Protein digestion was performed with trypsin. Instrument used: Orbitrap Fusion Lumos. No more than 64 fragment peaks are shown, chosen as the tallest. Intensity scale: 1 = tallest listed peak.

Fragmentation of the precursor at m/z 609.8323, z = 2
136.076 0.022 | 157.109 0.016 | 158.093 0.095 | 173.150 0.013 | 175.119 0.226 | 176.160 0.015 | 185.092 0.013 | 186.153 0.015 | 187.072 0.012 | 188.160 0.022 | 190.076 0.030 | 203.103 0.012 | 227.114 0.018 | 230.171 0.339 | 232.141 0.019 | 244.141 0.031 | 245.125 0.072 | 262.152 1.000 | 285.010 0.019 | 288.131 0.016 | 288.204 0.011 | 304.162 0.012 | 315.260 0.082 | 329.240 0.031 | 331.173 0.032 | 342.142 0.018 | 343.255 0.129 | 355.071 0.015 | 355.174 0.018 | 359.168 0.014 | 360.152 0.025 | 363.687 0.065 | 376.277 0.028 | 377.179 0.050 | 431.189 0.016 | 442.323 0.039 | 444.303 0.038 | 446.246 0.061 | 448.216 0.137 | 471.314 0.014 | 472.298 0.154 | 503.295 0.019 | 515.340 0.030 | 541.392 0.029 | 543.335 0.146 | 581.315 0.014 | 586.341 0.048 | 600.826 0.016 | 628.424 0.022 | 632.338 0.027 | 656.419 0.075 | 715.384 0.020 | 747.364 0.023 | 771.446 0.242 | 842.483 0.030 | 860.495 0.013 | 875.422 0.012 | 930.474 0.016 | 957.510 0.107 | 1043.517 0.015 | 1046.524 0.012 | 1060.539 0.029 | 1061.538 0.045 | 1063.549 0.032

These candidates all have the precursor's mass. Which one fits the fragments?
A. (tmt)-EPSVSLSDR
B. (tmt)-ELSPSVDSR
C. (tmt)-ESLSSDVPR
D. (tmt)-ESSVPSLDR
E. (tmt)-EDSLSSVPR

The answer is B.

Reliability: probable
Fragment matches: y1-H2O = 157.109; y1-NH3 = 158.093; y1 = 175.119; SP internal = 185.092; intact tag = 230.171; y2-H2O = 244.141; y2-NH3 = 245.125; y2 = 262.152; y3-H2O = 359.168; y3-NH3 = 360.152; y3 = 377.179; a2 = 444.303; b2 = 472.298; p-H2O++ = 600.826; y7 = 747.364; b6 = 842.483; b7 = 957.510
Probably co-isolated: (tmt)-LQDETNLR [z=2] - y2 = 288.204; b2 = 471.314; y4 = 503.295; b3 = 586.341; y5 = 632.338; b4 = 715.384; y7 = 875.422; b6 = 930.474